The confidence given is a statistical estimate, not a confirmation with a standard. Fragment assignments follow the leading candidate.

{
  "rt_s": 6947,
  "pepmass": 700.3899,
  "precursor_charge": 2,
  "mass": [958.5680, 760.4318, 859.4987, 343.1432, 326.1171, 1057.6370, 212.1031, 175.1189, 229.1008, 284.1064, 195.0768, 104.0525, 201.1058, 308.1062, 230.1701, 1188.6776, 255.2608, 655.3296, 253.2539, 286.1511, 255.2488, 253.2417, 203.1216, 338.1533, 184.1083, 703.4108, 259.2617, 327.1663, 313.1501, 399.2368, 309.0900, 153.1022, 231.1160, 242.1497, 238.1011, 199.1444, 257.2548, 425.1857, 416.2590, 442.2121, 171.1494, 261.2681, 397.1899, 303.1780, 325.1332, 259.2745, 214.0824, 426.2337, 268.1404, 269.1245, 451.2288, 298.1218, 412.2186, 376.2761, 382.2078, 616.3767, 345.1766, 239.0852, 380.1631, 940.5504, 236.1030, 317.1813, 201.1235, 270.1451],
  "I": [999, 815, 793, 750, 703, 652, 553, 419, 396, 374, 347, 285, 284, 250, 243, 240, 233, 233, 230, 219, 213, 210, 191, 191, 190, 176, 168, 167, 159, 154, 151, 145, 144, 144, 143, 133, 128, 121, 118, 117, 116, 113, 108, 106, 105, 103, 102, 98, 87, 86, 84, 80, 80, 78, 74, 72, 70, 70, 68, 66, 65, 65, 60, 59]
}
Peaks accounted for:
175.12,y1 +R
303.18,y2 +Q
416.26,y3 +L
616.38,y5 +SI
703.41,y6 +S
760.43,y7 +G
859.50,y8 +V
958.57,y9 +V
1057.64,y10 +V
1188.68,y11 +M
212.10,b2 +NP
343.14,b3 +M
442.21,b4 +V
286.15,y2-NH3
399.24,y3-NH3
940.55,y9-H2O
195.08,b2-NH3
325.13,b3-H2O
326.12,b3-NH3
425.19,b4-NH3
184.11,a2
171.15,internal VV-CO
199.14,internal VV
201.11,internal PM-CO
201.12,internal SI
203.12,internal MV-CO
229.10,internal PM
231.12,internal MV
242.15,internal LQ
345.18,internal GSSI
104.05,immonium M
Proposed peptides:
1) NPMVVVGSSILQR - 0.99
Modified residues: none; Formula: C60H106N18O18S; Monoisotopic mass: 1398.7653 Da; Error: -0.1 ppm; Share of listed intensity explained: 67%; Bond coverage: 10 of 12; From protein: NADH-ubiquinone oxidoreductase 75 kDa subunit, mitochondrial (MGAL_10B061494, A0A8B6H6W6); Protein positions: 565-577; Neutral mass: 1398.765 Da; Residues the ladder does not order: N1-P2, S9-I10

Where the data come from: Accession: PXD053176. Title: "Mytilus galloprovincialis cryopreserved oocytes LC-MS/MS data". Material from Mytilus galloprovincialis was analysed. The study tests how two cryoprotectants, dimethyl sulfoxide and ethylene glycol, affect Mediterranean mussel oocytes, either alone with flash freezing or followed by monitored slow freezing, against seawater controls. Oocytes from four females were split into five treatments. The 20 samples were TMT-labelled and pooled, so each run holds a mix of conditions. Experimental condition: material: oocytes; multiplexed conditions: seawater control, DMSO 1.5 M, ethylene glycol 1.5 M, each cryoprotectant with flash freezing or monitored slow freezing; fraction: 6. Digestion was done with trypsin. Data were collected on LTQ Orbitrap Elite.